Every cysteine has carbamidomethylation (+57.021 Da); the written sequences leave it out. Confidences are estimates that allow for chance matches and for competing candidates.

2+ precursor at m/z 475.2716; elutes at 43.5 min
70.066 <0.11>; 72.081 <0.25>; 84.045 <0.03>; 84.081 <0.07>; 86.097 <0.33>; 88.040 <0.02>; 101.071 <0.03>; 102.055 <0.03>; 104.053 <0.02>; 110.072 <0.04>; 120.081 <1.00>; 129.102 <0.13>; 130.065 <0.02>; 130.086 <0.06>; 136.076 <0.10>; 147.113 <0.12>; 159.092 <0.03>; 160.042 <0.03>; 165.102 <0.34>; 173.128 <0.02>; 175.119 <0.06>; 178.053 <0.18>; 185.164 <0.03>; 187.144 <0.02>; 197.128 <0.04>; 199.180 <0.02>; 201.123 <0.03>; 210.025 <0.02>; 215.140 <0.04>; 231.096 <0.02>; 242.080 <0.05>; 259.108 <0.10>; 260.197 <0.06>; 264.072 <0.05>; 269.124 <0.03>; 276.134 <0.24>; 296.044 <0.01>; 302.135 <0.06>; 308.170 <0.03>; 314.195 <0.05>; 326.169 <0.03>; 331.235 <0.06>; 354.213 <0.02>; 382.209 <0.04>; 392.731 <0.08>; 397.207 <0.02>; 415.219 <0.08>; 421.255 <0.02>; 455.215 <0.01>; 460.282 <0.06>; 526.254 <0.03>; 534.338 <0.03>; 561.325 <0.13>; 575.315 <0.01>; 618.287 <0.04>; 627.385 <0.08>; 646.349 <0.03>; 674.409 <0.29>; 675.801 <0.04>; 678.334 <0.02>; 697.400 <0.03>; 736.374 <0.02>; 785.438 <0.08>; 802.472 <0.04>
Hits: {"FQITEALK": "99%"}
Modifications: none | Formula: C44H72N10O13 | Monoisotopic mass: 948.5280 Da | Mass error: +0.6 ppm | Share of listed intensity explained: 61% | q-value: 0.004 | Neutral mass: 948.529 Da | Stretches of unproven order: none
Assignments:
70.066 <0.11> unknown; 72.081 <0.25> unknown; 84.045 <0.03> immonium E-H2O; 84.081 <0.07> immonium K-NH3; 86.097 <0.33> immonium L/I; 88.040 <0.02> unknown; 101.071 <0.03> immonium Q; 102.055 <0.03> immonium E; 104.053 <0.02> unknown; 110.072 <0.04> unknown; 120.081 <1.00> immonium F; 129.102 <0.13> y1-H2O; 130.065 <0.02> unknown; 130.086 <0.06> y1-NH3; 136.076 <0.10> unknown; 147.113 <0.12> y1; 159.092 <0.03> unknown; 160.042 <0.03> unknown; 165.102 <0.34> unknown; 173.128 <0.02> unknown; 175.119 <0.06> unknown; 178.053 <0.18> unknown; 185.164 <0.03> unknown; 187.144 <0.02> internal IT-CO; 197.128 <0.04> internal IT-H2O; 199.180 <0.02> unknown; 201.123 <0.03> unknown; 210.025 <0.02> unknown; 215.140 <0.04> internal IT; 231.096 <0.02> internal TE; 242.080 <0.05> unknown; 259.108 <0.10> b2-NH3; 260.197 <0.06> y2; 264.072 <0.05> unknown; 269.124 <0.03> unknown; 276.134 <0.24> b2; 296.044 <0.01> unknown; 302.135 <0.06> internal TEA; 308.170 <0.03> unknown; 314.195 <0.05> unknown; 326.169 <0.03> unknown; 331.235 <0.06> y3; 354.213 <0.02> unknown; 382.209 <0.04> unknown; 392.731 <0.08> y7-H2O++; 397.207 <0.02> unknown; 415.219 <0.08> internal ITEA; 421.255 <0.02> unknown; 455.215 <0.01> unknown; 460.282 <0.06> y4; 526.254 <0.03> unknown; 534.338 <0.03> unknown; 561.325 <0.13> y5; 575.315 <0.01> unknown; 618.287 <0.04> unknown; 627.385 <0.08> unknown; 646.349 <0.03> unknown; 674.409 <0.29> y6; 675.801 <0.04> unknown; 678.334 <0.02> unknown; 697.400 <0.03> unknown; 736.374 <0.02> unknown; 785.438 <0.08> y7-NH3; 802.472 <0.04> y7

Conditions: Digestion protease: trypsin. Spectra were acquired on Q Exactive HF.